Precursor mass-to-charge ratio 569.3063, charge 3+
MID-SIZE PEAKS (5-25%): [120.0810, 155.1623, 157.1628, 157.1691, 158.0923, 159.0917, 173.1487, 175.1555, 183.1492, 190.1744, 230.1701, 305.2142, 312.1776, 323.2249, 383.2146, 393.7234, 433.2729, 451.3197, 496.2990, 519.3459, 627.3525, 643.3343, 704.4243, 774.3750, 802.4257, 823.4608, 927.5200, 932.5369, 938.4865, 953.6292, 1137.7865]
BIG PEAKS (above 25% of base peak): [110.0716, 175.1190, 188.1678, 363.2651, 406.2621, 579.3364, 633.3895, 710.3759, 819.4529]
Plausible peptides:
- [TMTpro]-TLNADLMM[Oxidation]LAHR 95%
Theoretical neutral mass: 1704.8976 Da
Explained intensity: 57%
Identified fragments:
  110.0716 immonium H
  158.0923 y1-NH3
  175.1190 y1
  305.2142 tag ion
  312.1776 y2
  383.2146 y3
  406.2621 b1
  496.2990 y4
  519.3459 b2
  579.3364 y5-CH4SO
  633.3895 b3
  643.3343 y5
  704.4243 b4
  710.3759 y6-CH4SO
  774.3750 y6
  802.4257 b5-NH3
  819.4529 b5
  823.4608 y7-CH4SO
  932.5369 b6
  938.4865 y8-CH4SO

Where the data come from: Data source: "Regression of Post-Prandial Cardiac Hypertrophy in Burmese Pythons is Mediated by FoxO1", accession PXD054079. The sample derives from Python bivittatus. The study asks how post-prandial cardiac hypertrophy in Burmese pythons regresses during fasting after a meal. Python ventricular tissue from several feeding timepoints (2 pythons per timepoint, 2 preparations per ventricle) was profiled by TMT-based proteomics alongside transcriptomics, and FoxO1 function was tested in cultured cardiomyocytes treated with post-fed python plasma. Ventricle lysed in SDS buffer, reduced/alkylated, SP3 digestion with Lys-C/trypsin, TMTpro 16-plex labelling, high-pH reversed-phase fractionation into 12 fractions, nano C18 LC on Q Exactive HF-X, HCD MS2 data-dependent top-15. Sample conditions: material: heart ventricle tissue; mixed: pooled feeding timepoints (TMT multiplex). Peptides were generated by digestion with trypsin. Instrument used: Q Exactive HF-X. The peak lists were processed by MaxQuant, which moves fragments of known charge to their 1+ m/z.